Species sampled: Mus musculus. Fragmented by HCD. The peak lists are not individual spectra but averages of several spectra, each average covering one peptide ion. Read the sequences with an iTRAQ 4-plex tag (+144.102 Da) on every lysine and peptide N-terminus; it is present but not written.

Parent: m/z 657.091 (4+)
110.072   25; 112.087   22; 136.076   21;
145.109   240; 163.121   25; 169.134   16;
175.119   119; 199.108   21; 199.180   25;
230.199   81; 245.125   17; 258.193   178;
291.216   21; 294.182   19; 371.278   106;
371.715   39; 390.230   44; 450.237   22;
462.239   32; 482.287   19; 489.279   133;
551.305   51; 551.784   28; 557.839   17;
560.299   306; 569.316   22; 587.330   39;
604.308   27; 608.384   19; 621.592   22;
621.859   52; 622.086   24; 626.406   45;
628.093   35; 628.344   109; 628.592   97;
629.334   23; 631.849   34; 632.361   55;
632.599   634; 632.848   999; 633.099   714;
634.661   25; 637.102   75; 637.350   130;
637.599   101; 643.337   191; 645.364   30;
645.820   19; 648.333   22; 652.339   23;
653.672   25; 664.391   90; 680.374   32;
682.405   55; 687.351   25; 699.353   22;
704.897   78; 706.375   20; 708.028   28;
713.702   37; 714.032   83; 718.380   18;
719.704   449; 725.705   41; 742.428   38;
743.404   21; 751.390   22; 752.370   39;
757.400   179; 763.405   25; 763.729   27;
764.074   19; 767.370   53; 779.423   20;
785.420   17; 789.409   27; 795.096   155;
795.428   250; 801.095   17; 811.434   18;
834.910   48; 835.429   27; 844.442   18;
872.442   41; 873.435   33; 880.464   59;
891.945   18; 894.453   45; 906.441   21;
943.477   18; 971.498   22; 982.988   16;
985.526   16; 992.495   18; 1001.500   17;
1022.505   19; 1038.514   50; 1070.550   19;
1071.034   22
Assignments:
175.12,y1
489.28,y4
604.31,y5
767.37,y6
462.24,y7 2+
560.30,y9 2+
752.37,y19 3+
258.19,b1
371.28,b2
626.41,b5
621.86,b10 2+
245.13,y2-NH3
906.44,y7-NH3
551.78,y9-NH3 2+
643.34,y11-H3PO4 2+
608.38,b5-H2O
704.90,b12-H3PO4 2+
230.20,a1
632.60,precursor-H3PO4 4+
450.24,internal PTGPP
110.07,imm. H
112.09,imm. R-NH3
136.08,imm. Y
145.11,tag ion
632.85,precursor-H3PO4 4+ M+1
633.10,precursor-H3PO4 4+ M+2
Match: LLPTGPPHREPS[Phospho]PVRYDNLSR [99%]
Chemical formula: C110[13C]3H182N34[15N]O35P | Matched intensity: 55% | Cleavages seen: 10 of 20 | Source protein: Palmitoyltransferase ZDHHC5 (Zdhhc5, Q8VDZ4) | Order taken from the database: P3-G5, P6-E10, P11-S12, P13-V14, N18-S20